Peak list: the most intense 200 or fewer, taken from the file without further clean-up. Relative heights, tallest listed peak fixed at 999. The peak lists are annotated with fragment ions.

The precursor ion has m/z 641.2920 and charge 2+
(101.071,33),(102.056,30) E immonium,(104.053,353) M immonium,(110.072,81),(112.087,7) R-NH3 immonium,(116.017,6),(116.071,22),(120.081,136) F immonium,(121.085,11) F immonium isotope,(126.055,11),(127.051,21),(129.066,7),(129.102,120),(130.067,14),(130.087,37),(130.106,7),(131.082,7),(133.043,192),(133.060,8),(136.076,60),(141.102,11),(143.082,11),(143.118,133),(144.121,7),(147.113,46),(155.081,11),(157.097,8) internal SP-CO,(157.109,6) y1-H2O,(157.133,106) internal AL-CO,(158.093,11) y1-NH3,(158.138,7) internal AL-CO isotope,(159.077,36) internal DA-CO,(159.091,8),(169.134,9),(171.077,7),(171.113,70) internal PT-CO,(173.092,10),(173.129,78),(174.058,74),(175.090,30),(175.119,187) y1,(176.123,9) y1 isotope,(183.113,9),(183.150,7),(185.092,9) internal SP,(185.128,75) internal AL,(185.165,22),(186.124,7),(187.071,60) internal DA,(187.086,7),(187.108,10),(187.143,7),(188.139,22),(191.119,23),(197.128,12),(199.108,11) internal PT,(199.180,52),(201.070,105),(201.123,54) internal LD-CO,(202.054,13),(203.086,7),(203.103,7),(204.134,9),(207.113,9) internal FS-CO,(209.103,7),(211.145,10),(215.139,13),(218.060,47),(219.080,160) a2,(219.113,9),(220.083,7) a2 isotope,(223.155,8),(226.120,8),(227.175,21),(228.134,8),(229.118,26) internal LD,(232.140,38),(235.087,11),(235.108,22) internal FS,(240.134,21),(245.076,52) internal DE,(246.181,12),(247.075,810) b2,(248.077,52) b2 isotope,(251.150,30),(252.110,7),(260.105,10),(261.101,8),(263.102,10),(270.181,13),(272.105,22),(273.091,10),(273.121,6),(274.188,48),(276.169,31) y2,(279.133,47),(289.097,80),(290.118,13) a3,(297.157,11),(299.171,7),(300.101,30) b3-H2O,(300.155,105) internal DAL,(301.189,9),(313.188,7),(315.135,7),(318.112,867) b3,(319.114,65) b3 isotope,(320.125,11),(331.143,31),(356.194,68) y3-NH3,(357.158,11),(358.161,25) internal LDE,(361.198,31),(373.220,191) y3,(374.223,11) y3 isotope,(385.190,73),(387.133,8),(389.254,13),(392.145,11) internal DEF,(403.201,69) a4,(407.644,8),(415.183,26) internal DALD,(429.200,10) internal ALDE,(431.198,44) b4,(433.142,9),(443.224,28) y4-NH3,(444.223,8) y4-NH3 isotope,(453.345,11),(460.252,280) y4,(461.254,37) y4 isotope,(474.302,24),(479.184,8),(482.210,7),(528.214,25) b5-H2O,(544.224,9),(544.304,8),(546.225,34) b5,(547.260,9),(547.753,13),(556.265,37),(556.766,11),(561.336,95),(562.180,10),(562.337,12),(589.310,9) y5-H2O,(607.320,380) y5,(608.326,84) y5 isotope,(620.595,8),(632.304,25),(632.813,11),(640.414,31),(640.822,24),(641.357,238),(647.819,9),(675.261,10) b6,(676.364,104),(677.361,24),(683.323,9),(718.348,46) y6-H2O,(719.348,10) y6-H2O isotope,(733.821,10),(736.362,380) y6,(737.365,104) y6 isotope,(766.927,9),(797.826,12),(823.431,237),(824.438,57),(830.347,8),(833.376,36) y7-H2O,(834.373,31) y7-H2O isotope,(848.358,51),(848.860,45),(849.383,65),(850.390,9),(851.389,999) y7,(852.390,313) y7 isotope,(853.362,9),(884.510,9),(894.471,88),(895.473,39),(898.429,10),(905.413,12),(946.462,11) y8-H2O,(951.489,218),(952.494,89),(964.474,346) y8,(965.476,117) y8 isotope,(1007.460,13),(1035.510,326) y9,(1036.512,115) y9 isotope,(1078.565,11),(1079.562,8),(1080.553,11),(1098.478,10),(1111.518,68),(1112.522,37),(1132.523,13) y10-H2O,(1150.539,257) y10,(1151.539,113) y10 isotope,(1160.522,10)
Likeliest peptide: MDALDEFSPTR, probability 99%
Modifications: none
Calculated mass: 1280.5707 Da
Backbone bonds with an ion: 10 of 10
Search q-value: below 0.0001
Neutral mass: 1280.569 Da
Residues the ladder does not order: none

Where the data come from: Source species: Methylocystis hydrogenophila. Sample conditions: strain: SC2; material: cells. Protein cleavage by trypsin. Data acquired on Q Exactive.